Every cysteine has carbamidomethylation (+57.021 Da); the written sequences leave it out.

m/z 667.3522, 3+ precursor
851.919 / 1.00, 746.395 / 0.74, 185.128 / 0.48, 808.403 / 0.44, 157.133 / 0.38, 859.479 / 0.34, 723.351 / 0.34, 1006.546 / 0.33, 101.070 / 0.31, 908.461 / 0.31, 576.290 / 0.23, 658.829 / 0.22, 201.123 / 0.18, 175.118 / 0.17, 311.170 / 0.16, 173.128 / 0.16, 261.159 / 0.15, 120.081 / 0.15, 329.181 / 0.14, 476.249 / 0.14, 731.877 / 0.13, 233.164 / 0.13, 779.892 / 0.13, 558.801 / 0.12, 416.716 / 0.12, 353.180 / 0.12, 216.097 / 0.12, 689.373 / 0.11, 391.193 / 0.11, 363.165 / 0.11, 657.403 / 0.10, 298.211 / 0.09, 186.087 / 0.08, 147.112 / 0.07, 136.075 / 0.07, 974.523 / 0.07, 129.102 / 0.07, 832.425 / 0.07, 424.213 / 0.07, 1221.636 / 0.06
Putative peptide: ALISGIEAQLGDVRADSER 0.99
Modified residues: none
Error: +0.7 ppm
Backbone bonds with an ion: 9 of 18
Residues the ladder does not order: A1-L2, A8-D12, V13-D16, S17-E18
Labelled peaks:
175.118 → y1
391.193 → y3
832.425 → y7
416.716 → y7^2+
658.829 → y12^2+
723.351 → y13^2+
779.892 → y14^2+
808.403 → y15^2+
851.919 → y16^2+
908.461 → y17^2+
185.128 → b2
298.211 → b3
157.133 → a2
173.128 → IS-28 internal
201.123 → IS internal
101.070 → Q immonium

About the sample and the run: The sample was obtained from Homo sapiens. Sample conditions: material: primary fallopian tube epithelial cells. Fragmentation | HCD.